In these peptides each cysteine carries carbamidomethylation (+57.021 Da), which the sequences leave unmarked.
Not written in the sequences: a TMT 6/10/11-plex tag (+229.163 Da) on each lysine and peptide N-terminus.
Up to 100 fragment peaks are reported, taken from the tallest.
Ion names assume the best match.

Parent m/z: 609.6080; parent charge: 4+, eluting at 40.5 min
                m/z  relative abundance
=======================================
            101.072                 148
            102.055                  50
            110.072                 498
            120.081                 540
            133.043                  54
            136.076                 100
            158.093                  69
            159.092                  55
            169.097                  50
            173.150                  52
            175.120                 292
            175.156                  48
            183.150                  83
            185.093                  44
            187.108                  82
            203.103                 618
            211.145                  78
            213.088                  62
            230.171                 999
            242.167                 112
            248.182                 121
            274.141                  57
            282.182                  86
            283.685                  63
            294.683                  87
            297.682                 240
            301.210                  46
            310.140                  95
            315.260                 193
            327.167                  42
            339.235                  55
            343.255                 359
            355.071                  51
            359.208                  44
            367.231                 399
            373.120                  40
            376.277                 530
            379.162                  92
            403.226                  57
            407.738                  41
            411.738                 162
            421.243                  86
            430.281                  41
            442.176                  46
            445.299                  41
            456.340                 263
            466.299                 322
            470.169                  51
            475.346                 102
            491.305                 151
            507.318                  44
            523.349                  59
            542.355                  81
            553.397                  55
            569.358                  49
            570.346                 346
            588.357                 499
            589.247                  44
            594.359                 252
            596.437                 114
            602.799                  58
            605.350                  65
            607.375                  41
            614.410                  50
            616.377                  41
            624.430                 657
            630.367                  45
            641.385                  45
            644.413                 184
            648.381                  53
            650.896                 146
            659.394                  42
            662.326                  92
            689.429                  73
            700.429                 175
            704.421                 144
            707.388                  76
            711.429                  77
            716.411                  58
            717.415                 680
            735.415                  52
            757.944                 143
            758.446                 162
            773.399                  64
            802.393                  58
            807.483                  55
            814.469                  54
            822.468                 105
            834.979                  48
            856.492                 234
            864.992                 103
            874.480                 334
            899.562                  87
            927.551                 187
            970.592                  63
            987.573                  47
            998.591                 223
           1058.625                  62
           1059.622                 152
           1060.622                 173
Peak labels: 101.07 -> imm. Q, 110.07 -> imm. H, 158.09 -> y1-NH3, 175.12 -> y1, 230.17 -> cleaved tag, 297.68 -> b3 2+, 339.24 -> a1, 367.23 -> b1, 403.23 -> b5-NH3 2+, 411.74 -> b5 2+, 430.28 -> y4, 466.30 -> b2, 542.36 -> int. SKP, 570.35 -> int. KPD, 594.36 -> b3, 605.35 -> precursor-NH3 4+, 607.38 -> y9 2+, 644.41 -> y6, 650.90 -> y10 2+, 659.39 -> int. DVSK, 689.43 -> b4-H2O, 700.43 -> y11 2+, 757.94 -> y12 2+, 758.45 -> y12 2+ isotope, 807.48 -> y13 2+, 822.47 -> b5, 856.49 -> y8, 864.99 -> y14 2+
Putative peptide: HVQIDVDVSKPDLTAALR
Est. probability: 0.99
Also possible: nothing close
Mods: only the fixed ones | Elemental formula: C102[13C]8H185N27[15N]2O32 | Intensity explained: 37% | Bonds covered: 13 of 17 | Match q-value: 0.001 | Protein match: Vimentin (VIM, P08670) | Location: 253-270 | Organism: Homo sapiens | Specificity: one end was not made by the enzyme | Order taken from the database: P11-D12, L13-T14, A15-L17

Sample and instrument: Source organism: Homo sapiens. Recorded for this sample: run type: fraction series; material: synovial tissue; mixed groups: rheumatoid arthritis pools and osteoarthritis pools; extract: high pH reversed-phase peptide fraction. Digestion was done with trypsin. For these measurements the instrument was Q Exactive and fragmentation was done by HCD.